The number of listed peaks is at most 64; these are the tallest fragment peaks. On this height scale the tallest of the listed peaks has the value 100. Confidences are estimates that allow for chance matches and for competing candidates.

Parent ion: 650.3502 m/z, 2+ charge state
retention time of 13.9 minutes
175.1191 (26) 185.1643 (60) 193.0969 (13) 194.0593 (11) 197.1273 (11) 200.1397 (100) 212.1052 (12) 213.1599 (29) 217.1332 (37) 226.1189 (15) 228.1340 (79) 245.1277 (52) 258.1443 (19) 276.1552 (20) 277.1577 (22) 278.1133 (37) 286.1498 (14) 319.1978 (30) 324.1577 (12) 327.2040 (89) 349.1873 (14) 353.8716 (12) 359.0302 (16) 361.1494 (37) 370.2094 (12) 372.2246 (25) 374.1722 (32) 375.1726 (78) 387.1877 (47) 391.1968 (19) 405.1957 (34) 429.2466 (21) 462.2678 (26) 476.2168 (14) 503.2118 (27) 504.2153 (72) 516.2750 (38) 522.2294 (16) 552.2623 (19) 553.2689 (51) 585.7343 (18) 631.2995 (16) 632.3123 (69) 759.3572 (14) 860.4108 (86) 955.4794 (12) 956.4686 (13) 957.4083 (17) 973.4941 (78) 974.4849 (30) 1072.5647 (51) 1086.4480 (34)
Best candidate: NLVITQDSGPQK
Reliability: very high, 99%
Molecular formula: C55H94N16O20
Theoretical neutral mass: 1298.6830 Da
Precursor error: +2.2 ppm
Cleavages seen: 8 of 11
Protein match: SPEM family member 3 (M3YEE9)
Measured neutral mass: 1298.686 Da
Identified fragments:
200.14  a2
228.13  b2
258.14  y2-NH3
327.20  b3
372.22  y3
429.25  y4
516.28  y5
631.30  y6
759.36  y7
860.41  y8
955.48  y9-H2O
956.47  y9-NH3
973.49  y9
1072.56  y10

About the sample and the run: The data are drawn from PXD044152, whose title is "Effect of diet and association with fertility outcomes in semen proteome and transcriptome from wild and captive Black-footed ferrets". Material from Mustela nigripes was analysed. Recorded for this sample: material: semen (pooled by diet group); method: C18 nanoLC 60 min, Orbitrap Exploris 480, data-dependent acquisition. The peptides result from digestion with trypsin.